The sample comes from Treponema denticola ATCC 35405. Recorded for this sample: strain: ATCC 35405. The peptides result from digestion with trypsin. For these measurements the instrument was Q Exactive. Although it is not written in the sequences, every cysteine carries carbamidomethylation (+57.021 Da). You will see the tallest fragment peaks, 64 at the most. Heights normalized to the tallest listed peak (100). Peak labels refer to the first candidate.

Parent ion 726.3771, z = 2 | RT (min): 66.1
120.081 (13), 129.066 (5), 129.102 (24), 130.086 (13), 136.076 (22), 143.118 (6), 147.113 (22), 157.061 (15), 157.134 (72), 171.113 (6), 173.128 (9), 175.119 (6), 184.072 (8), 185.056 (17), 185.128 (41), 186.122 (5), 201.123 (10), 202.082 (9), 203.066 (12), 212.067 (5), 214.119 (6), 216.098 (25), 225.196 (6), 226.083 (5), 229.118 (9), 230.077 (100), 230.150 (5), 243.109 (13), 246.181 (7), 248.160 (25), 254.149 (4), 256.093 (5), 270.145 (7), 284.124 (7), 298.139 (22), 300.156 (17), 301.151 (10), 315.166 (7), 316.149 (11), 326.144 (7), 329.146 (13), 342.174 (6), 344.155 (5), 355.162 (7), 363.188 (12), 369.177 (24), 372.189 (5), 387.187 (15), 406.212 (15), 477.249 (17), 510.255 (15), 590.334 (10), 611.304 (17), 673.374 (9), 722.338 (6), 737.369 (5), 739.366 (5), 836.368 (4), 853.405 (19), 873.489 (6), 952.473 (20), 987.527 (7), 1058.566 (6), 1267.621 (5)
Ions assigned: y1 +K (147.113), y2 +T (248.160), y3 +D (363.188), y4 +F (510.255), y5 +T (611.304), y6 +Q (739.366), y7 +N (853.405), y8 +V (952.473), y11 +DSI (1267.621), b2 +AL (185.128), b3 +D (300.156), b4 +S (387.187), y1-H2O (129.102), y1-NH3 (130.086), y2-H2O (230.150), y6-NH3 (722.338), b4-H2O (369.177), a2 (157.134), int SI-CO (173.128), int DS-H2O (185.056), int VN-CO (186.122), int SI (201.123), int DS (203.066), int VN (214.119), int LD (229.118), int NQ (243.109), int LDS-H2O (298.139), int LDS (316.149), int NQT-H2O (326.144), int VNQ (342.174), int NQT (344.155), imm. F (120.081)
ID: ALDSIVNQTFDTK, fairly high, 90%
Intensity explained: 58%
Bonds covered: 11 of 12
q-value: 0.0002
Source protein: Beta-1,4-galactosyltransferase, putative (TDE_1430, Q73MS7)
Location: 22-34
Species: Treponema denticola
Order not shown by the fragments: A1-L2